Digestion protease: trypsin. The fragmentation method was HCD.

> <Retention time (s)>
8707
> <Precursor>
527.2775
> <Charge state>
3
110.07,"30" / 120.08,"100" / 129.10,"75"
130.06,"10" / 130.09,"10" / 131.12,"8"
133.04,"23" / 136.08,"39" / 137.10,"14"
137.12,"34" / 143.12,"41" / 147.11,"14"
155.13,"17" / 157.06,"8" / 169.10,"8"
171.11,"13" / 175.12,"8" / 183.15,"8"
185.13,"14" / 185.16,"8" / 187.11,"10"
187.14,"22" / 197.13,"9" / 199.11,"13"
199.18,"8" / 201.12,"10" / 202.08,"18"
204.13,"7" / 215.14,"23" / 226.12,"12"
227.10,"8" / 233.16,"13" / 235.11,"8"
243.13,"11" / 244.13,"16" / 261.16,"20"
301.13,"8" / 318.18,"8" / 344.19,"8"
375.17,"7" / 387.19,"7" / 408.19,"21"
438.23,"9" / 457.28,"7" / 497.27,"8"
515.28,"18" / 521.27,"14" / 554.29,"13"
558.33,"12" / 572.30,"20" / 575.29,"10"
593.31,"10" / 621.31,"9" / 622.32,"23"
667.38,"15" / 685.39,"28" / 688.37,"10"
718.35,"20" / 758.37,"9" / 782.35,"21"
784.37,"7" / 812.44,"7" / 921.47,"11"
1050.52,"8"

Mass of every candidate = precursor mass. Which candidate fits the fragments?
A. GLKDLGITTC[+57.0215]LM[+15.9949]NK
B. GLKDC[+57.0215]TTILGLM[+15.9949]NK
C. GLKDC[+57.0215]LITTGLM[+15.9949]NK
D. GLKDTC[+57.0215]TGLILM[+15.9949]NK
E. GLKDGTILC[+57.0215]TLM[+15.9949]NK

E - GLKDGTILC[+57.0215]TLM[+15.9949]NK. Matches among the b and y ions: 6 for A, 5 for B, 5 for C, 6 for D and 9 for E.

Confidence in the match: 98%
Peak annotations:
- 129.10: y1-H2O
- 143.12: a2
- 685.39: b7
- 133.04: immonium C(cam)
- 622.32: y5
- 408.19: y3
- 782.35: y6
- 261.16: y2
- 718.35: y6-CH4SO
- 572.30: b6
- 244.13: y2-NH3
- 667.38: b7-H2O
- 521.27: y4
- 147.11: y1
- 199.11: b4-NH3^2+
- 171.11: b2
- 554.29: b6-H2O
- 558.33: y5-CH4SO
- 130.09: y1-NH3
- 344.19: y3-CH4SO
- 375.17: int LC[+57.0215]T
- 387.19: int DGTI
- 457.28: y4-CH4SO